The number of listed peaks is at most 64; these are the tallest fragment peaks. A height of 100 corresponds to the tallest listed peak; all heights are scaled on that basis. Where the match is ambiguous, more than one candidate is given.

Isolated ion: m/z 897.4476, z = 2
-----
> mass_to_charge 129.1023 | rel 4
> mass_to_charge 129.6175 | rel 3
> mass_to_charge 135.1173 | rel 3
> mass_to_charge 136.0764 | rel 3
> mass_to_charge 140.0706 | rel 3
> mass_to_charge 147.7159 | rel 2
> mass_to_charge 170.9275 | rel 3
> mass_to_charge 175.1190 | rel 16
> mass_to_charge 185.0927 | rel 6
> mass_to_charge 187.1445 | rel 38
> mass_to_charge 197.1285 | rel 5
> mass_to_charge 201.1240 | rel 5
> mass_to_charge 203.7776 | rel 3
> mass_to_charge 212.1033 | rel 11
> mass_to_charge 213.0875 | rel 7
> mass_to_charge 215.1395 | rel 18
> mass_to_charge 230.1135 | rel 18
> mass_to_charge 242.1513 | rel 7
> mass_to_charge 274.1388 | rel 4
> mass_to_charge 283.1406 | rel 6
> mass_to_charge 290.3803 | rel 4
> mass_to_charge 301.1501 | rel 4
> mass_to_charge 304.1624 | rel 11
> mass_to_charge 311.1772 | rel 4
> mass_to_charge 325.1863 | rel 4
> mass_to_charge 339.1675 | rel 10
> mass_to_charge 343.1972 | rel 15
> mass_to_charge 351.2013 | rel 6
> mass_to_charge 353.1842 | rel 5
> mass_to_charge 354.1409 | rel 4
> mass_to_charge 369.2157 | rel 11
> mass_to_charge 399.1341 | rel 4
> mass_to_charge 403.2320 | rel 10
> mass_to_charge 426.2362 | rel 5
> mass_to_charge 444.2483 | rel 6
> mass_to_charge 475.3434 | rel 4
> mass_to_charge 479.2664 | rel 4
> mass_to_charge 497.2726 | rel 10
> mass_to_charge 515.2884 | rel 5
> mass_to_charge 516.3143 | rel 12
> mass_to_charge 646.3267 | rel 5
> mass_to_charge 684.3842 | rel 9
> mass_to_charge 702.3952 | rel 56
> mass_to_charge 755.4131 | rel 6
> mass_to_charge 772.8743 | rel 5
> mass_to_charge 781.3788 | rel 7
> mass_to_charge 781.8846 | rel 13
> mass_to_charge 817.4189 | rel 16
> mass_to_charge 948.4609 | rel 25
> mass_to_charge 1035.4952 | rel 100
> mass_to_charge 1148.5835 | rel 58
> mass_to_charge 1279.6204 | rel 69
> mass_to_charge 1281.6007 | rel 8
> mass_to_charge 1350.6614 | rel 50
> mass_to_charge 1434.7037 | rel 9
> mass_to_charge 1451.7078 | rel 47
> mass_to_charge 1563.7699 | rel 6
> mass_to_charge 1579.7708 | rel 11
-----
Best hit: TLQTAMLSMDWLVER, probability 99%
Mods: none
Molecular formula: C78H128N20O24S2
Theoretical neutral mass: 1792.8852 Da
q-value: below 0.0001
Order taken from the database: T1-L2
Assignments:
- 175.1190: y(1)
- 187.1445: a(2)
- 197.1285: b(2)-H2O
- 201.1240: int. LS
- 212.1033: int. QT-H2O
- 215.1395: b(2)
- 230.1135: int. QT
- 242.1513: int. LQ
- 283.1406: int. QTA-H2O
- 301.1501: int. QTA
- 304.1624: y(2)
- 325.1863: b(3)-H2O
- 343.1972: b(3)
- 403.2320: y(3)
- 426.2362: b(4)-H2O
- 444.2483: b(4)
- 497.2726: b(5)-H2O
- 515.2884: b(5)
- 516.3143: y(4)
- 646.3267: b(6)
- 684.3842: y(5)-H2O
- 702.3952: y(5)
- 781.3788: y(13)-H2O++
- 781.8846: y(13)-NH3++
- 817.4189: y(6)
- 948.4609: y(7)
- 1035.4952: y(8)
- 1148.5835: y(9)
- 1279.6204: y(10)
- 1350.6614: y(11)
- 1451.7078: y(12)
- 1579.7708: y(13)

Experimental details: Organism: Fusarium graminearum. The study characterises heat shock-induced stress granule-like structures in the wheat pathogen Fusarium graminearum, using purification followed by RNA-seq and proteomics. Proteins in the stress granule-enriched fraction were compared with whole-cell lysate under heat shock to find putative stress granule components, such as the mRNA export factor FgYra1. Recorded for this sample: extract: stress granule-enriched fraction. The peptides come from proteins digested with trypsin. The data come from Q Exactive.